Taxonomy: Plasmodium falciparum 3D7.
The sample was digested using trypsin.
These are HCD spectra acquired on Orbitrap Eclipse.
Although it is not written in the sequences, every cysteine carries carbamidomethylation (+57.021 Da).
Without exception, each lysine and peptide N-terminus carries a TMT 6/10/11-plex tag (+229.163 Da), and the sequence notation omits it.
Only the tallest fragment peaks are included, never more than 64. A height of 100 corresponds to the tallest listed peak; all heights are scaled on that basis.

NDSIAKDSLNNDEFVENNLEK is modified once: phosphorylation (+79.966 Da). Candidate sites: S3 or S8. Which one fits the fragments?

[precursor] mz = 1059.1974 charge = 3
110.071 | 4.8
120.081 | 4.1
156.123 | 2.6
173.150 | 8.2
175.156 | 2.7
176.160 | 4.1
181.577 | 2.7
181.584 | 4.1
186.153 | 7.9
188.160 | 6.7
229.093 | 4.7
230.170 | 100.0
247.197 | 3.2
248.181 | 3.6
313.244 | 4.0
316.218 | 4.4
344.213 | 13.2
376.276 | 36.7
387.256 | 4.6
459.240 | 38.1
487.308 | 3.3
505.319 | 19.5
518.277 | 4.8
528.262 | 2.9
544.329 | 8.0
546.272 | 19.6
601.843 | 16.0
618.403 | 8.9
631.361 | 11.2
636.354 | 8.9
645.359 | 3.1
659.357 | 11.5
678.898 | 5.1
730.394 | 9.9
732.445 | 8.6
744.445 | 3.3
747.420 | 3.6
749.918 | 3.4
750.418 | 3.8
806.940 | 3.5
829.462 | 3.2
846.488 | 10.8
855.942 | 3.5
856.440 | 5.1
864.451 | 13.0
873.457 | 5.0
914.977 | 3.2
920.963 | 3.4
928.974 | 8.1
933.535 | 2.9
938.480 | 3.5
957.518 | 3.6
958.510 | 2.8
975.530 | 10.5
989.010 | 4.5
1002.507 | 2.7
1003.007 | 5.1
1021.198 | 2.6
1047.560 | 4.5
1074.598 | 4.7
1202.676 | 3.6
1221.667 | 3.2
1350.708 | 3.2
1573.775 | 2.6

S8 carries the modification: NDSIAKDS[+79.9663]LNNDEFVENNLEK. Take b3 at 546.272, b7++ at 601.843 and b4 at 659.357: this evidence fits S8 and not S3.

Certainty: 0.99
Annotation:
120.08  F immonium
229.09  internal NN
230.17  whole tag
316.22  a1
344.21  b1
376.28  y1
459.24  b2
487.31  y2-H2O
505.32  y2
518.28  a3
528.26  b3-H2O
544.33  b6++
546.27  b3
601.84  b7++
618.40  y3
631.36  a4
636.35  b8-H3PO4++
659.36  b4
730.39  b5
732.45  y4
749.92  b10-H3PO4++
750.42  b10-H3PO4++ M+1
806.94  b11-H3PO4++
829.46  y5-NH3
846.49  y5
864.45  b12-H3PO4++
928.97  b13-H3PO4++
957.52  y6-H2O
958.51  y6-NH3
975.53  y6
1002.51  b14-H3PO4++
1003.01  b14-H3PO4++ M+1
1074.60  y7
1202.68  b7
1221.67  y8
1350.71  y9